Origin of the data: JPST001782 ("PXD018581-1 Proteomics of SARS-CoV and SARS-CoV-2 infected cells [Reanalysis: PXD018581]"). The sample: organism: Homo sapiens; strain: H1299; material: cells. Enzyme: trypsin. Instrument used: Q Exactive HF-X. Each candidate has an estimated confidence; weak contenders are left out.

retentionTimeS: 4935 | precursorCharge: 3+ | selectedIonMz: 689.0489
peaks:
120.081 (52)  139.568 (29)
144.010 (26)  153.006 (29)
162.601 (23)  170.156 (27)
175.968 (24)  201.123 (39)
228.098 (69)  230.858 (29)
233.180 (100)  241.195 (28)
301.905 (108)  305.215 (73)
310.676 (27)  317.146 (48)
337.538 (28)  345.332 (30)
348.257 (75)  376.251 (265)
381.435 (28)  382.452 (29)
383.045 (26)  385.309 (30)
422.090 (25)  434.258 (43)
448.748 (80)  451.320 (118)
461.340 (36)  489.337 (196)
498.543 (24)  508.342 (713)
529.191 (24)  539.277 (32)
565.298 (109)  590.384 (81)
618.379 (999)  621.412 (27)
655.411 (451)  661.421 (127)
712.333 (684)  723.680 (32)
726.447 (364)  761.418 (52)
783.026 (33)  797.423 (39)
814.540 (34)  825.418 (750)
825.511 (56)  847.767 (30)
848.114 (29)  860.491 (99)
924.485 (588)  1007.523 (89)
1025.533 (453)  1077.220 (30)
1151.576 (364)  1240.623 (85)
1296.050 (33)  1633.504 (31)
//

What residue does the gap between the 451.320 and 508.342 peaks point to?
Observed difference: 57.022. Matching residue: glycine (G). Residue mass: 57.021.

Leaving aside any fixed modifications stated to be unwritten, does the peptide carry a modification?
Yep: a TMTpro tag on the N-terminus, oxidation on M3 and a TMTpro tag on K14.

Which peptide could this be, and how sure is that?
[TMTpro]-EMM[Oxidation]LVTSGAVAFGK[TMTpro] (prob. 95%)

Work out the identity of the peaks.
120.081 is immonium F | 201.123 is internal-VT | 305.215 is intact tag | 317.146 is internal-TSGA | 434.258 is b1 | 451.320 is y1 | 508.342 is y2 | 565.298 is b2 | 655.411 is y3 | 712.333 is b3 | 726.447 is y4 | 761.418 is b4-CH4SO | 797.423 is a4 | 825.418 is b4 | 825.511 is y5 | 860.491 is b5-CH4SO | 924.485 is b5 | 1007.523 is b6-H2O | 1025.533 is b6 | 1151.576 is b8-H2O | 1240.623 is b9

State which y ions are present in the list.
y1, y2, y3, y4 and y5.

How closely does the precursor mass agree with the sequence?
The theoretical m/z is 689.0488, which gives an error of +0.2 ppm.